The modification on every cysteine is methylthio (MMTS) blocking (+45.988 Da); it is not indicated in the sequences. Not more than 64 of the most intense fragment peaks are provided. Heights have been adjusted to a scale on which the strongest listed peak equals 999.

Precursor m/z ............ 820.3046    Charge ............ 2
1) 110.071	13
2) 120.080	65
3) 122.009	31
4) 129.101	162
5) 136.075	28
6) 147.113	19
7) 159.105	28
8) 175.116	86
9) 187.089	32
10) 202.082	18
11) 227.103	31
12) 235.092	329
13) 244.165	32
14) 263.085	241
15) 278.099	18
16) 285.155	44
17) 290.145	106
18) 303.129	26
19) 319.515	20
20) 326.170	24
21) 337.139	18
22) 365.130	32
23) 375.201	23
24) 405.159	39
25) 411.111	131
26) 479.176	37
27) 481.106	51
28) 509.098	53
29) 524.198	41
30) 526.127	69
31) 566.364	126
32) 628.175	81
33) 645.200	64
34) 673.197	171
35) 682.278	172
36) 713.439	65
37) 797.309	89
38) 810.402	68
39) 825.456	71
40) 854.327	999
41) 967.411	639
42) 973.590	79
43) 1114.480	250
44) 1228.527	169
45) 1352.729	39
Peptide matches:
1. CLCNFIGDNYDDR: 99%
Elemental formula: C66H98N18O23S4
Precursor mass error: +0.7 ppm
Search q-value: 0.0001
Precursor neutral mass: 1638.595 Da
Interpreted peaks: y7+ = 854.327, y8+ = 967.411, a2+ = 235.092, y9+ = 1114.480, b2+ = 263.085, y5+ = 682.278, b5+ = 673.197, y10+ = 1228.527, y2+ = 290.145, y6+ = 797.309, y1+ = 175.116, b4+ = 526.127, imm F = 120.080, a5+ = 645.200, b4-NH3+ = 509.098, int LCNF = 524.198, a1+ = 122.009, imm Y = 136.075, int NFI = 375.201

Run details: Digestion protease: trypsin. The instrument was LTQ Orbitrap Elite.